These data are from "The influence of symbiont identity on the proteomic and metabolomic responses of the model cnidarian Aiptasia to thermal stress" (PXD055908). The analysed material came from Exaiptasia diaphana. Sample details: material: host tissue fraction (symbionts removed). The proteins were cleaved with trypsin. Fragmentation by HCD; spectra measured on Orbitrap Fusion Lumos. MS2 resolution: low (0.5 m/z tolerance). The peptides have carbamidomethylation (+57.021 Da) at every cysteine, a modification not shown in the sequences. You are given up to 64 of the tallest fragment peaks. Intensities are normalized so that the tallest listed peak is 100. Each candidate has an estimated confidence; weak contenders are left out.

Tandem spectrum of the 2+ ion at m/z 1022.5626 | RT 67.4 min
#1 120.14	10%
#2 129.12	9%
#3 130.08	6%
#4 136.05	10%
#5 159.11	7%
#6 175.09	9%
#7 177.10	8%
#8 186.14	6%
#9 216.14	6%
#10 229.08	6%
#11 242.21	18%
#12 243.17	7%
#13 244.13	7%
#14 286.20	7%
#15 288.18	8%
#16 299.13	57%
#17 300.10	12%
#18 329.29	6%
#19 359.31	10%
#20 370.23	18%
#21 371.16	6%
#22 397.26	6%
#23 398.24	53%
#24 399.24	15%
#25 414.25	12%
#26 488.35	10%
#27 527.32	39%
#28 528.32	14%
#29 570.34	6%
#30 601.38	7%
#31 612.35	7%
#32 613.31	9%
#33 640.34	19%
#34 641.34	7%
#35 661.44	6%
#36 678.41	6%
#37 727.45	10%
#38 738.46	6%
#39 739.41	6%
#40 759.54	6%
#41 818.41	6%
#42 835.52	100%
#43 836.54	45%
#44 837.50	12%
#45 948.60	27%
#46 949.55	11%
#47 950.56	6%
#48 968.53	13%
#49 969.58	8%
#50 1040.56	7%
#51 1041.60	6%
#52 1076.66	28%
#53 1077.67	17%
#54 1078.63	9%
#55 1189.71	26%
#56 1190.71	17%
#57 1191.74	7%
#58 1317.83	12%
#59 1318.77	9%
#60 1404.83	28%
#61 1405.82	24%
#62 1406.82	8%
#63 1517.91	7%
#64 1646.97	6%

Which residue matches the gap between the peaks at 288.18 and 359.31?
The residue matching the gap of 71.13 is alanine (A), residue mass 71.04.

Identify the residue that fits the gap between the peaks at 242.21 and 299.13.
The gap amounts to 56.92; the matching residue is glycine (G) at residue mass 57.02.

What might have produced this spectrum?
(ac)-AQGVEISQLQIPHLEALR [0.99]

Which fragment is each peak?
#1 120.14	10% ?
#2 129.12	9% ?
#3 130.08	6% ?
#4 136.05	10% ?
#5 159.11	7% ?
#6 175.09	9% y1
#7 177.10	8% ?
#8 186.14	6% ?
#9 216.14	6% ?
#10 229.08	6% ?
#11 242.21	18% b2
#12 243.17	7% ?
#13 244.13	7% ?
#14 286.20	7% ?
#15 288.18	8% y2
#16 299.13	57% b3
#17 300.10	12% ?
#18 329.29	6% ?
#19 359.31	10% y3
#20 370.23	18% a4
#21 371.16	6% ?
#22 397.26	6% ?
#23 398.24	53% b4
#24 399.24	15% b4 13C
#25 414.25	12% ?
#26 488.35	10% y4
#27 527.32	39% b5
#28 528.32	14% b5 13C
#29 570.34	6% ?
#30 601.38	7% y5
#31 612.35	7% a6
#32 613.31	9% ?
#33 640.34	19% b6
#34 641.34	7% b6 13C
#35 661.44	6% ?
#36 678.41	6% ?
#37 727.45	10% b7
#38 738.46	6% y6
#39 739.41	6% ?
#40 759.54	6% y13^2+
#41 818.41	6% y7-17
#42 835.52	100% y7
#43 836.54	45% y7 13C
#44 837.50	12% ?
#45 948.60	27% y8
#46 949.55	11% y8 13C
#47 950.56	6% ?
#48 968.53	13% b9
#49 969.58	8% b9 13C
#50 1040.56	7% ?
#51 1041.60	6% ?
#52 1076.66	28% y9
#53 1077.67	17% y9 13C
#54 1078.63	9% ?
#55 1189.71	26% y10
#56 1190.71	17% y10 13C
#57 1191.74	7% ?
#58 1317.83	12% y11
#59 1318.77	9% y11 13C
#60 1404.83	28% y12
#61 1405.82	24% y12 13C
#62 1406.82	8% ?
#63 1517.91	7% y13
#64 1646.97	6% y14